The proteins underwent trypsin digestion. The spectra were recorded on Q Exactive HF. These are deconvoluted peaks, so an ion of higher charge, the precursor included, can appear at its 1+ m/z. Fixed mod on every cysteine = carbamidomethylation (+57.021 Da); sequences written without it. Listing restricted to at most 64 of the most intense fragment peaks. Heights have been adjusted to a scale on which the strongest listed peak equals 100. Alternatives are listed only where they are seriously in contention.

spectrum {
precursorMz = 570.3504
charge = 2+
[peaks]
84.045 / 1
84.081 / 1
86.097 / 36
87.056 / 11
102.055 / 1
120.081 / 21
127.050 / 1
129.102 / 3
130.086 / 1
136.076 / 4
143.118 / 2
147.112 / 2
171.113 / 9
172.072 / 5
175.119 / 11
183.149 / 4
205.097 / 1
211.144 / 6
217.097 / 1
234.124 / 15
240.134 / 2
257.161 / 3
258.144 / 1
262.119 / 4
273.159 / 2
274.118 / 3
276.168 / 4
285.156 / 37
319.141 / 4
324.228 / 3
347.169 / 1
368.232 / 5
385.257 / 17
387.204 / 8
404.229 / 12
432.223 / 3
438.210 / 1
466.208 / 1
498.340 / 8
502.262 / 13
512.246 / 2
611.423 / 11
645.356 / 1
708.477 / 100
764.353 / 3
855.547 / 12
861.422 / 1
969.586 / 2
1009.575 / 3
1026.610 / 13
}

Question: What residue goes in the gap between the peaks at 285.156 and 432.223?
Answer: Gap of 147.067 observed, consistent with residue mass 147.068 for phenylalanine (F).

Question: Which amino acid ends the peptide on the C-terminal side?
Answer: Arginine, R.

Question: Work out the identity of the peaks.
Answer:
86.097,imm L/I
87.056,imm N
120.081,imm F
143.118,a_2
171.113,b_2
172.072,internal GN
175.119,y_1
183.149,internal PL-CO
211.144,internal PL
234.124,internal NF-CO
257.161,a_3
262.119,internal NF
285.156,b_3
319.141,internal GNF
324.228,internal PLL
368.232,y_3-NH3
385.257,y_3
404.229,a_4
432.223,b_4
498.340,y_4
512.246,b_5-NH3
611.423,y_5
708.477,y_6
855.547,y_7
969.586,y_8
1009.575,y_9-NH3
1026.610,y_9

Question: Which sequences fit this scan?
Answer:
* IGNFPLLPLR | confident

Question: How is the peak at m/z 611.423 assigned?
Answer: That peak, m/z 611.423, is y_5: the last 5 residues (LLPLR), charge 1+.

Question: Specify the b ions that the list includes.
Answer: b2, b3 and b4.